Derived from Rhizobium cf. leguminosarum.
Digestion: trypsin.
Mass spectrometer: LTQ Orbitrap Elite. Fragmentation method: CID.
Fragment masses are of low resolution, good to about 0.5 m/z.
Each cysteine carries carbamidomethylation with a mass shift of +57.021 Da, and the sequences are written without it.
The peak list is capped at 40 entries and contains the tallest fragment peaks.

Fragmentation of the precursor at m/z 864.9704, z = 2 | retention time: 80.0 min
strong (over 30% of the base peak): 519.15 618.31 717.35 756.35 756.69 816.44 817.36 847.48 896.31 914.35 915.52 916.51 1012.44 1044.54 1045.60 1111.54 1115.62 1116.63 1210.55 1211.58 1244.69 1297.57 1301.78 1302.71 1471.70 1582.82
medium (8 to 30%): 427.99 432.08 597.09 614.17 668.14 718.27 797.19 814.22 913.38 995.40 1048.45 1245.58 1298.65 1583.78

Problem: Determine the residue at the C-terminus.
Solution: Lysine, i.e. K.

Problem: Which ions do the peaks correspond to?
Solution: y4+ (432.08) | y5+ +S (519.15) | y6+ +V (618.31) | y7+ +V (717.35) | y8+ +V (816.44) | y9+ +V (915.52) | y10+ +E (1044.54) | y11+ +A (1115.62) | y12+ +E (1244.69) | y13+ +G (1301.78) | b4+ (427.99) | b6+ +GE (614.17) | b8+ +AE (814.22) | b9+ +V (913.38) | b10+ +V (1012.44) | b11+ +V (1111.54) | b12+ +V (1210.55) | b13+ +S (1297.57) | b16+ +TAI (1582.82) | b6-NH3+ (597.09) | b7-NH3+ (668.14) | b8-NH3+ (797.19) | b9-NH3+ (896.31) | b10-NH3+ (995.40) | y7+ iso1 (718.27) | y8+ iso1 (817.36) | y9+ iso1 (916.51) | y10+ iso1 (1045.60) | y11+ iso1 (1116.63) | b12+ iso1 (1211.58) | y12+ iso1 (1245.58) | b13+ iso1 (1298.65) | b16+ iso1 (1583.78)

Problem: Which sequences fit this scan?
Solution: AENLGEAEVVVVSTAIK
Confidence: 0.99

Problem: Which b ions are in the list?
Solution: b4, b6, b8, b9, b10, b11, b12, b13 and b16.